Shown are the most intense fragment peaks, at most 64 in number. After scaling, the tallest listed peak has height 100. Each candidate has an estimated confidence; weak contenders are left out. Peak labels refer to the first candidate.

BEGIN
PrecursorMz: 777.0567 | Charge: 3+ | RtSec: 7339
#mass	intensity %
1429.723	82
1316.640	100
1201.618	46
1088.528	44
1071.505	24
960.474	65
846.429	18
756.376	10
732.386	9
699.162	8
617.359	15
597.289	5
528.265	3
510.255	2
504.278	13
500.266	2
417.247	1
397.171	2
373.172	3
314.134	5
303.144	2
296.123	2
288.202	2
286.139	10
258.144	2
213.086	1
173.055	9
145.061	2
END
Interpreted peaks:
a1 145.061
b1 173.055
PD internal 213.086
a2 258.144
b2 286.139
y2 288.202
PDT-H2O internal 296.123
PDT internal 314.134
b3 373.172
y3 417.247
y4 504.278
PDTTL internal 528.265
y5 617.359
y6 732.386
y7 846.429
y8 960.474
y9-NH3 1071.505
y9 1088.528
y10 1201.618
y11 1316.640
y12 1429.723
Potential peptides: {"(carb)-EISPDTTLLDLQNNDISELR": "85%", "other": "15%"}
Theoretical neutral mass: 2328.1445 Da
Mass error: +1.6 ppm
Cleavages seen: 14 of 19
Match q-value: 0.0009
Protein's organism: Homo sapiens

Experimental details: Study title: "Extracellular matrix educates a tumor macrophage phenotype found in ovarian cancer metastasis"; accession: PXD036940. The sample is from Homo sapiens. Sample conditions: clinical group: ovarian cancer metastasis; extract: ECM enrichment, urea solubilization, trypsin digest. The sample was digested using trypsin. Which instrument? Q Exactive.